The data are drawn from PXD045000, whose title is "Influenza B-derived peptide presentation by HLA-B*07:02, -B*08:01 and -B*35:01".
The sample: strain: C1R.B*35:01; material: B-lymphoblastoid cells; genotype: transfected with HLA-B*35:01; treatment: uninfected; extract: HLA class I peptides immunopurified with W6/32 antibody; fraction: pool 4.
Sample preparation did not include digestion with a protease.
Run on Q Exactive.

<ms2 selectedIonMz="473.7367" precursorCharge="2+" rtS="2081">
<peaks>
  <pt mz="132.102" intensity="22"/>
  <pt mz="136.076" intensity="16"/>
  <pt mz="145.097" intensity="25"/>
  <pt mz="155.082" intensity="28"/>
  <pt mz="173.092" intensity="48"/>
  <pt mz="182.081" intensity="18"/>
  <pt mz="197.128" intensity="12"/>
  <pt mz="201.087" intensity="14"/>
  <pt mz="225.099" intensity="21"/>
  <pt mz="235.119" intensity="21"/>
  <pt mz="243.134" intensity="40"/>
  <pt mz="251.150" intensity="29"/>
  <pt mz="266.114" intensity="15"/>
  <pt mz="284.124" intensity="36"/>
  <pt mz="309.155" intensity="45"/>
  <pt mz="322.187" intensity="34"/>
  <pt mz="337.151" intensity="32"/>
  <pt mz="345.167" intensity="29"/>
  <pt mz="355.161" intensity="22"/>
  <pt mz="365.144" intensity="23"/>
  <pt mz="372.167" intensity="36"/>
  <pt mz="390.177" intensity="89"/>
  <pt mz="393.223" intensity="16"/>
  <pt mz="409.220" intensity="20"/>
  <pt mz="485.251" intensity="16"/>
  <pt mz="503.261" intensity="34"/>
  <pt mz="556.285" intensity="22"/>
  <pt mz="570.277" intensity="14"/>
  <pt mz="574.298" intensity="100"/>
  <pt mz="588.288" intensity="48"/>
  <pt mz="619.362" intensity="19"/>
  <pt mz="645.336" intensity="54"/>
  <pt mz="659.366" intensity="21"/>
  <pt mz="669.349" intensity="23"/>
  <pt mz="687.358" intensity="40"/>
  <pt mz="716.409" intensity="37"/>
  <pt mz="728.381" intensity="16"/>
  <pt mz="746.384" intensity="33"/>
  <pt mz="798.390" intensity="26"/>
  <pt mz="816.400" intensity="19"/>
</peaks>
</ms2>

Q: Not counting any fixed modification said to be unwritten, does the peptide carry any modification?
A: No reportable modification.

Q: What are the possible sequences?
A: EATAAIHSF (prob. 0.99)

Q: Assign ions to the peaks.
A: 173.092 = a2; 201.087 = b2; 225.099 = int HS; 251.150 = int IH; 284.124 = b3-H2O; 322.187 = int AIH; 355.161 = b4-H2O; 372.167 = y3-H2O; 390.177 = y3; 393.223 = int AAIH; 409.220 = int AIHS; 485.251 = y4-H2O; 503.261 = y4; 556.285 = y5-H2O; 574.298 = y5; 645.336 = y6; 746.384 = y7

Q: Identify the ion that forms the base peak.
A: m/z 574.298 is y5: the last 5 residues (AIHSF), charge 1+.

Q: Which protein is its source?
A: Asparaginyl-tRNA synthetase (NARS2, Q96I59), residues 161 to 169.

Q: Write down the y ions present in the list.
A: y3, y4, y5, y6 and y7.

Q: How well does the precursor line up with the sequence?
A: The error is +3.4 ppm, given a calculated m/z of 473.7351.